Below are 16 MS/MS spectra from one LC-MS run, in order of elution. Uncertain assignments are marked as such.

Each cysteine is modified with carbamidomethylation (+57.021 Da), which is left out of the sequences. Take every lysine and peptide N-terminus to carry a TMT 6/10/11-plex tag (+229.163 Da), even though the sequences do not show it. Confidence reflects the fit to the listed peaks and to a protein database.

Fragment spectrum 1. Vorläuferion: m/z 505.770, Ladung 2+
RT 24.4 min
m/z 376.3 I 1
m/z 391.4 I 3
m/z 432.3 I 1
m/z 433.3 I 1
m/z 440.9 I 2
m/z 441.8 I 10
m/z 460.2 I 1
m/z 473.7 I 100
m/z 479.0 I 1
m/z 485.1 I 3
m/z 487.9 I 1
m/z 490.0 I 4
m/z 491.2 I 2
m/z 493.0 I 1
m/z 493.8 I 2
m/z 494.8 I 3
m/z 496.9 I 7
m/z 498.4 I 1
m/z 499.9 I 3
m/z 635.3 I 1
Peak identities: no assignments
Proposed sequence: unidentified

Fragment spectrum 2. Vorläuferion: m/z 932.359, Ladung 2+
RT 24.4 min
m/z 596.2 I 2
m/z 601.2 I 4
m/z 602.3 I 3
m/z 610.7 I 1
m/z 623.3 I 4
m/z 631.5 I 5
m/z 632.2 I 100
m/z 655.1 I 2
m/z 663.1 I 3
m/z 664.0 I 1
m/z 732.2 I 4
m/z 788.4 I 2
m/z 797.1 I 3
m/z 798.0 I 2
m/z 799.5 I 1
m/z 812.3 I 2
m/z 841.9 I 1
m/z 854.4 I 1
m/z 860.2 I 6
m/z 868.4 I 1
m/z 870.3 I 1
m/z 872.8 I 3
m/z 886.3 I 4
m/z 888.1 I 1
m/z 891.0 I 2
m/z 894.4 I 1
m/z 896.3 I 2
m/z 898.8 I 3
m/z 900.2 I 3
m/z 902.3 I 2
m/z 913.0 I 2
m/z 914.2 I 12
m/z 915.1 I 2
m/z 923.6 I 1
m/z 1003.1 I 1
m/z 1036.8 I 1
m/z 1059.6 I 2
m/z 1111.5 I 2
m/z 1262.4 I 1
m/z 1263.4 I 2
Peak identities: no assignments
Proposed sequence: unknown

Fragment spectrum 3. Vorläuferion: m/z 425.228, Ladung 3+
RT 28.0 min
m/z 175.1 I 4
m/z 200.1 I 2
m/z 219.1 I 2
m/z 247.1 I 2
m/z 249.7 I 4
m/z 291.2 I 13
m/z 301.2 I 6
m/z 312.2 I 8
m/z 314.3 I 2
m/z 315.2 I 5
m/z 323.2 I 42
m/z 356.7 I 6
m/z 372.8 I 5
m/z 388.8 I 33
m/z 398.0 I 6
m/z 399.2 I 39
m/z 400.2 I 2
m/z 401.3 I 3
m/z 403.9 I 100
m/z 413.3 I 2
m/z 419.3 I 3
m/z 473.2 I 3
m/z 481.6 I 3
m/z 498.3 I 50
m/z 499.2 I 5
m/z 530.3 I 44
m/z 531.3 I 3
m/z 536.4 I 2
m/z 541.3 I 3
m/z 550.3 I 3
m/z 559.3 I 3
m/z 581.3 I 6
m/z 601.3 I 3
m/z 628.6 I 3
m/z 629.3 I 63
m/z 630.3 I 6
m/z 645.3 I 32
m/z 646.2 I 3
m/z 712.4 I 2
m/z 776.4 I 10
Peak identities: no assignments
Proposed sequence: no reliable match

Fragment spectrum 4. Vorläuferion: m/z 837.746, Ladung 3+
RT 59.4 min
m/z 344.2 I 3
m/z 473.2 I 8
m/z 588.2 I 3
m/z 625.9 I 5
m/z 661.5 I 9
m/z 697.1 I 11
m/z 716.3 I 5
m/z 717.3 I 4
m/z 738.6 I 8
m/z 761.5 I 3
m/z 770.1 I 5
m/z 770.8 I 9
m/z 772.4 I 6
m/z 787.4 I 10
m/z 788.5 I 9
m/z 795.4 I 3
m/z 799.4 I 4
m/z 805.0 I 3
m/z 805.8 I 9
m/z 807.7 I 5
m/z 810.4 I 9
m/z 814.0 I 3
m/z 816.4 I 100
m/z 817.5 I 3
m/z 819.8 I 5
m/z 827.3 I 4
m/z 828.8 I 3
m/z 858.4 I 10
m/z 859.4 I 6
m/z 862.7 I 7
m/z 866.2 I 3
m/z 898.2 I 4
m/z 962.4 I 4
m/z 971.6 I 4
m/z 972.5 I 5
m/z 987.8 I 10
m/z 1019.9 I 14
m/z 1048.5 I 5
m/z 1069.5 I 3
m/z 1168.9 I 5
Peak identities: no assignments
Proposed sequence: none found

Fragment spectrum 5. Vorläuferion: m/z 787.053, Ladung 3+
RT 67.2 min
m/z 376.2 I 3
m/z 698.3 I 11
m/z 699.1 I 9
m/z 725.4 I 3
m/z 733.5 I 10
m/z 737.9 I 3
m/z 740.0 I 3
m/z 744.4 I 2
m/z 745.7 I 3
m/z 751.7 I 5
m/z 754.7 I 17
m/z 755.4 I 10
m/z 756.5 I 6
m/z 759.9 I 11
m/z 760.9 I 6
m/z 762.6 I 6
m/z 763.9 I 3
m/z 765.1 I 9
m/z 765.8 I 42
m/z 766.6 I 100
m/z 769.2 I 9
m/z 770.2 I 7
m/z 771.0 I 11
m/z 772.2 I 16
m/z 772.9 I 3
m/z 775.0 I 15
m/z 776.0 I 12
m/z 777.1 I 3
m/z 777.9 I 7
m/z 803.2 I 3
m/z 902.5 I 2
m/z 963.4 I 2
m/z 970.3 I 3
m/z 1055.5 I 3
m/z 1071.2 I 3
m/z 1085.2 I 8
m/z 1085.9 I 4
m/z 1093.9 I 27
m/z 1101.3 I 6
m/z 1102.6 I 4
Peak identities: no assignments
Proposed sequence: no reliable match

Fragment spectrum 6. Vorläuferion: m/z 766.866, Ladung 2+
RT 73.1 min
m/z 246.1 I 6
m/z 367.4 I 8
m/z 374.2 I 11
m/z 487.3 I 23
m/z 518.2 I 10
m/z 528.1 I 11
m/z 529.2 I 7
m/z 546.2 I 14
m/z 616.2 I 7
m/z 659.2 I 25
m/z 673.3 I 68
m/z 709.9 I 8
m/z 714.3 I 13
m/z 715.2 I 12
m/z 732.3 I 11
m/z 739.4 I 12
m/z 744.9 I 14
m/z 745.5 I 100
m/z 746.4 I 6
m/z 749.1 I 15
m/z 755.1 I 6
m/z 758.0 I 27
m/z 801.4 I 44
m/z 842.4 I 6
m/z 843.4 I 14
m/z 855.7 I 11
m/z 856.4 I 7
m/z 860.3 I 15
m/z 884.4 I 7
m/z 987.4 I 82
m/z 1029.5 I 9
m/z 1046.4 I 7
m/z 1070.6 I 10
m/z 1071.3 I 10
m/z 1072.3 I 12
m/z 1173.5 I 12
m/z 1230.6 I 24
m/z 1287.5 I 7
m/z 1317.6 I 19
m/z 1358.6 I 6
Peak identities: no assignments
Proposed sequence: unknown

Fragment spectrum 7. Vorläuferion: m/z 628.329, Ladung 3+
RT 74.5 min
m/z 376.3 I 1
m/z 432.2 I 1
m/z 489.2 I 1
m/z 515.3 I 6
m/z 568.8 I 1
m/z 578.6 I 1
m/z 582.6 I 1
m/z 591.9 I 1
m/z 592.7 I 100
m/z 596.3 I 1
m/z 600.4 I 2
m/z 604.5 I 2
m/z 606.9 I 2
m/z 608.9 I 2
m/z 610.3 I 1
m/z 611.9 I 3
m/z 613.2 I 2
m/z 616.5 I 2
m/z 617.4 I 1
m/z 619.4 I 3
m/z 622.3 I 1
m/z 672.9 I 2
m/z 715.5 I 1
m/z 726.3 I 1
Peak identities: no assignments
Proposed sequence: unknown

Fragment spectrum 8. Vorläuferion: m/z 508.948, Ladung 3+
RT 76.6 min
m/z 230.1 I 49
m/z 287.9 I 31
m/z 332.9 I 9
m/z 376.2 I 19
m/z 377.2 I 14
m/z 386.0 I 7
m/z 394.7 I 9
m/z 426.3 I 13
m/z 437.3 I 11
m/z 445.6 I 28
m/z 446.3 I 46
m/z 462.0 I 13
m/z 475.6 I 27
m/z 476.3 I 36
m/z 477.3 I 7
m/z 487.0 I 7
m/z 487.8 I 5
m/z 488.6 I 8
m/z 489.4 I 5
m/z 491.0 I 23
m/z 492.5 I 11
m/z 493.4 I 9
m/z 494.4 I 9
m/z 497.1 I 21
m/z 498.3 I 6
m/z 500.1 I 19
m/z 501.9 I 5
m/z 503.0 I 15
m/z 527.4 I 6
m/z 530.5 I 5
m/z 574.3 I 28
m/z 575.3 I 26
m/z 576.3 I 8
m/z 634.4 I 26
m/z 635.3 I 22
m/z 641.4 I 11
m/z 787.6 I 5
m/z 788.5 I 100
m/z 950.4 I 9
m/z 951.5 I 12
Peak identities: no assignments
Proposed sequence: unidentified

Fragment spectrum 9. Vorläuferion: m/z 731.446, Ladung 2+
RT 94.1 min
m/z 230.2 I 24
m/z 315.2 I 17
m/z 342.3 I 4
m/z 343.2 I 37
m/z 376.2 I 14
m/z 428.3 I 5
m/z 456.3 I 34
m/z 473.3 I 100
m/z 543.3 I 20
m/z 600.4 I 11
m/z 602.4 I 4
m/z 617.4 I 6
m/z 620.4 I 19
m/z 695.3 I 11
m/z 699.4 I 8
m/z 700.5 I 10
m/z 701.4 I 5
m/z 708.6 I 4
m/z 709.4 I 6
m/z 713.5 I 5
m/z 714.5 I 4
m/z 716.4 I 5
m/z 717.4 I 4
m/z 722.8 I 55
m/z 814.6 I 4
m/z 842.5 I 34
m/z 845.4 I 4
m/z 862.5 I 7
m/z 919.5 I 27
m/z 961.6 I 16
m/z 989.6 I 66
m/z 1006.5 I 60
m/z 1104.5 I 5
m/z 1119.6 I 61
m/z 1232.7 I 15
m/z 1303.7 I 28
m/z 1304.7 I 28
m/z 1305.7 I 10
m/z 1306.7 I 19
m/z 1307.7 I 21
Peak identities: no assignments
Proposed sequence: no reliable match

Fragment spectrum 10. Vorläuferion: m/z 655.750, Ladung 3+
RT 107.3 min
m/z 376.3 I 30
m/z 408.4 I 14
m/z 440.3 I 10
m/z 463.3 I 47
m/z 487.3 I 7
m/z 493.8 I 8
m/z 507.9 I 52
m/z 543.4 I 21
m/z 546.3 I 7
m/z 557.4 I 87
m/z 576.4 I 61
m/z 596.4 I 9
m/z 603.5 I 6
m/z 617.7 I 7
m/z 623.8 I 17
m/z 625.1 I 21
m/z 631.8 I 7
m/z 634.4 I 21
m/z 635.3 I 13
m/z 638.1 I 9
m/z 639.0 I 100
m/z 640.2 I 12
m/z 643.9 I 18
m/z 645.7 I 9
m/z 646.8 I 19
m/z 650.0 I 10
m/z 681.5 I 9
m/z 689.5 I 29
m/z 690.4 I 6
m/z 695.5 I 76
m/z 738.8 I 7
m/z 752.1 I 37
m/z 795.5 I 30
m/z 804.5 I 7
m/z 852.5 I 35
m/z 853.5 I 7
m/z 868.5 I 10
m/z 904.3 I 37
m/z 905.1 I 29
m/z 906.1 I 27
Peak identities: no assignments
Proposed sequence: no confident match

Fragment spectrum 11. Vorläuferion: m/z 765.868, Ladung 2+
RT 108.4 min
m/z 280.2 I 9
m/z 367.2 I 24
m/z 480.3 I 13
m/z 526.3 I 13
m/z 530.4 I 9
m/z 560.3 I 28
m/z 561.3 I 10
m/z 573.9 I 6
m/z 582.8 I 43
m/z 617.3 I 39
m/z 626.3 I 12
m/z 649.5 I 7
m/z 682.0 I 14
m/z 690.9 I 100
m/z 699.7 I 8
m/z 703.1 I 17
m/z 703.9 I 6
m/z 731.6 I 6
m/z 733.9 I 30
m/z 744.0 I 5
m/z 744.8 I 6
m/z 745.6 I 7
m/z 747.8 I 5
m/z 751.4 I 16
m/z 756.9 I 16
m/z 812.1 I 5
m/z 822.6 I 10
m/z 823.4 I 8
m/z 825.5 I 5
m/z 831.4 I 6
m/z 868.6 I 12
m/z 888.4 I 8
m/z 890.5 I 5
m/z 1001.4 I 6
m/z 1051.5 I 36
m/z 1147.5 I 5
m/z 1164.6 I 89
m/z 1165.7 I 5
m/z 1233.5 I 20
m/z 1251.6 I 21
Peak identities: no assignments
Proposed sequence: unknown

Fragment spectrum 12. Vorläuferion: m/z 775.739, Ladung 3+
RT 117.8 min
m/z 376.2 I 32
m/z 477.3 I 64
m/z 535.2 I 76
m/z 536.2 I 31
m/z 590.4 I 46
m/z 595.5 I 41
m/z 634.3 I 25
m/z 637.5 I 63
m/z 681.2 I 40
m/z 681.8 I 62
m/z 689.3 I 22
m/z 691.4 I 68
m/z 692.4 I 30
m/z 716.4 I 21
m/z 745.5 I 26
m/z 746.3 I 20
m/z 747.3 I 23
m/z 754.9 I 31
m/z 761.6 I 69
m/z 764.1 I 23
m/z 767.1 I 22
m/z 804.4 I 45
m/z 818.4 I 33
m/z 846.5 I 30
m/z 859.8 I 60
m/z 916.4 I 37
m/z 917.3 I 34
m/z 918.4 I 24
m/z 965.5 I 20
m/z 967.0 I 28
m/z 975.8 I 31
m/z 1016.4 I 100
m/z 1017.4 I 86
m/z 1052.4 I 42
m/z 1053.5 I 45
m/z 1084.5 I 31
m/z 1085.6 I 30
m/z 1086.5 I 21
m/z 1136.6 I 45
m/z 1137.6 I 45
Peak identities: no assignments
Proposed sequence: unknown

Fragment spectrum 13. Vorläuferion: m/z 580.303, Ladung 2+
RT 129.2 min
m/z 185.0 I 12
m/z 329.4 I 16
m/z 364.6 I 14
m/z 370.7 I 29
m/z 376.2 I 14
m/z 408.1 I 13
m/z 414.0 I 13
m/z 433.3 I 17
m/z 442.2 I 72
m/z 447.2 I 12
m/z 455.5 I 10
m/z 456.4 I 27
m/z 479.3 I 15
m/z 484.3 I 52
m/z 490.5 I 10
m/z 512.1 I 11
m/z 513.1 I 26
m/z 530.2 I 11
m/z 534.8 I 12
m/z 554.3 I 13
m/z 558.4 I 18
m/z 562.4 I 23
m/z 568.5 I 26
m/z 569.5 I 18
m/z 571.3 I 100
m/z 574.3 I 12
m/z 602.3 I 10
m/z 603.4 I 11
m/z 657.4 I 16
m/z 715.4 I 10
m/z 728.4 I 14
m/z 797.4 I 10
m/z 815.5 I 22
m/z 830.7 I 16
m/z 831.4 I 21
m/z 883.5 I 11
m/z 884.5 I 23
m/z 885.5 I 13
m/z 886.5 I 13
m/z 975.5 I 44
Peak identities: no assignments
Proposed sequence: unknown

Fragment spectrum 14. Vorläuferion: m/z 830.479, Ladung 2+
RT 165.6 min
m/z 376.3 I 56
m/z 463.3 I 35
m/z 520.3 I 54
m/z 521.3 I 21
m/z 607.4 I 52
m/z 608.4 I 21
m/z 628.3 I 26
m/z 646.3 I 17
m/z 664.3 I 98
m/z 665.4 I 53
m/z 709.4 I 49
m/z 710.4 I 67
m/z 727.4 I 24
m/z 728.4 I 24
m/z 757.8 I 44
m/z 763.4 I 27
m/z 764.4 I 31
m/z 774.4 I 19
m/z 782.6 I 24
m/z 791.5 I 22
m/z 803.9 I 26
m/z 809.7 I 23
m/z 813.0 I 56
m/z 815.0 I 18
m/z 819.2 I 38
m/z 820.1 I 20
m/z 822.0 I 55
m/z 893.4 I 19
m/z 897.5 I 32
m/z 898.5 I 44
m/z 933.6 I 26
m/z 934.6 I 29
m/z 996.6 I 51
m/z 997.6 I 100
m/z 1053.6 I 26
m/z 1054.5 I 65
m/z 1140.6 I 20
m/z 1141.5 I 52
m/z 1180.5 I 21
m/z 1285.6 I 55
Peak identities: no assignments
Proposed sequence: none found

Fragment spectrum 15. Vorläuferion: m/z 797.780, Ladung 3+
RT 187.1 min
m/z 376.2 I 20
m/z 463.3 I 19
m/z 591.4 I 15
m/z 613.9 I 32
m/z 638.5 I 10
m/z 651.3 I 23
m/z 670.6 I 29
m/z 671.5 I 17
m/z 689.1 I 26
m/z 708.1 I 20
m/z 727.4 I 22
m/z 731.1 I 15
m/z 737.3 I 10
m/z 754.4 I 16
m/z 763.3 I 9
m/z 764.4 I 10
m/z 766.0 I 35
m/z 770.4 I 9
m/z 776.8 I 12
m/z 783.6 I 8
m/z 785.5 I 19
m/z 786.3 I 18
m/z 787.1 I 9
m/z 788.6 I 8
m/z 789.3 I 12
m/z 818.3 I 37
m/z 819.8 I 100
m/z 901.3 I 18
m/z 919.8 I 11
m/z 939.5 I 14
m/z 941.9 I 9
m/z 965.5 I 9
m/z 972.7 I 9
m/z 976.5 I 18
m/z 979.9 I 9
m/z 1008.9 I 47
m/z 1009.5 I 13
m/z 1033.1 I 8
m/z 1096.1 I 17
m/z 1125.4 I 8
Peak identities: y1 +K 376.2, y2 +S 463.3, y3 +Q 591.4, y4 +Y 754.4, y6 +NA 939.5, b4 727.4, b8²⁺ 613.9, b9²⁺ +L 670.6, b12²⁺ +LNA 819.8, b14²⁺ +YQ 965.5, b15²⁺ +S 1008.9
Proposed sequence: QQLQQELELLNAYQSK
Certainty: very likely
Matched intensity: 43%
Bond coverage: 8 of 15
Order not fixed by the main ion series: Q1-Q4, Q5-E8, N11-A12

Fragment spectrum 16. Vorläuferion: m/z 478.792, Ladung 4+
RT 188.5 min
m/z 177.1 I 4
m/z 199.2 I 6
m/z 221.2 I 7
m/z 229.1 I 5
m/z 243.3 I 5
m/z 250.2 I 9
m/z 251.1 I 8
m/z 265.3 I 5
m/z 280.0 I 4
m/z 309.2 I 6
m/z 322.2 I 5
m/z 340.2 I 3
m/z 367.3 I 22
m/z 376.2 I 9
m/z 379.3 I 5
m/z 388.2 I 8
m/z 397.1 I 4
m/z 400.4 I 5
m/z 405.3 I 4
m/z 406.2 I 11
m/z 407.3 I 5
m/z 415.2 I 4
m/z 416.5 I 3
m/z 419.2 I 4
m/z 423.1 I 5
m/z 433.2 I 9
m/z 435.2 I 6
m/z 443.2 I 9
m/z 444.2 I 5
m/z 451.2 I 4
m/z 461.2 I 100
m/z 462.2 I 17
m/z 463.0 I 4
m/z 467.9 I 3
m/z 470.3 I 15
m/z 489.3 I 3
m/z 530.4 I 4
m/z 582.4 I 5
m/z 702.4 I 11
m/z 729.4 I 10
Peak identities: no assignments
Proposed sequence: not identified

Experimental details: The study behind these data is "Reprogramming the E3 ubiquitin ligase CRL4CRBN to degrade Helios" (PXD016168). The sample was sourced from Homo sapiens. The sample: run type: fraction series; strain: Jurkat; material: cells; health: T-cell acute lymphoblastic leukemia cell line; time: 4 hours; tmt channels: vehicle (DMSO) x3, ALV1 1 µM, ALV2 1 µM; fraction: 5. enzyme=trypsin. Spectra were recorded on Orbitrap Fusion Lumos using CID fragmentation. Fragments were measured at unit resolution, so match them within 0.5 m/z.